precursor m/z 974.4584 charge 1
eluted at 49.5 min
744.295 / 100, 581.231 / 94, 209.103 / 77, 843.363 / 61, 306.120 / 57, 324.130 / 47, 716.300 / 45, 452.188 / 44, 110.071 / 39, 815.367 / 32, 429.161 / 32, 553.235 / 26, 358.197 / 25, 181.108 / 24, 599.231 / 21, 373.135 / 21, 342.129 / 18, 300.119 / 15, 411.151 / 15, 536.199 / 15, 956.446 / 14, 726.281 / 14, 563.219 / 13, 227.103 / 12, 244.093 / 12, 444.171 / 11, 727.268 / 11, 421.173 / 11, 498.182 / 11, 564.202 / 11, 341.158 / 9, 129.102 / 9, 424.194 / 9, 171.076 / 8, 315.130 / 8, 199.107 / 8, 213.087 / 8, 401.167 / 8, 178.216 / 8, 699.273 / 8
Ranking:
- HADQEYVL	secure
Modified residues: none | Elemental formula: C43H63N11O15 | Calculated monoisotopic mass: 973.4505 Da | Share of listed intensity explained: 73% | Bond coverage: 6 of 7 | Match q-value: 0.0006 | From protein: Activating signal cointegrator 1 complex subunit 3 (ASCC3, Q8N3C0) | Organism: Homo sapiens | Neutral mass: 973.451 Da | Order not shown by the fragments: H1-A2
Labelled peaks:
* 744.295 = b6
* 581.231 = b5
* 209.103 = b2
* 843.363 = b7
* 324.130 = b3
* 716.300 = a6
* 452.188 = b4
* 110.071 = Imm-H
* 815.367 = a7
* 553.235 = a5
* 181.108 = a2
* 373.135 = int DQE
* 536.199 = int DQEY
* 956.446 = p-18
* 726.281 = b6-18
* 563.219 = b5-18
* 244.093 = int DQ
* 444.171 = int ADQE
* 727.268 = b6-17
* 421.173 = int QEY
* 564.202 = b5-17
* 424.194 = a4
* 315.130 = int ADQ

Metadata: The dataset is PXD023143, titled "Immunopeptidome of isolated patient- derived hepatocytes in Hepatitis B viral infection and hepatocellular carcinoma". The sample originates from Homo sapiens. Sample conditions: extract: HLA-I bound peptides (immunoprecipitation). The samples were not digested with a protease. Fragmentation was carried out by HCD, with Orbitrap Fusion Lumos as the instrument.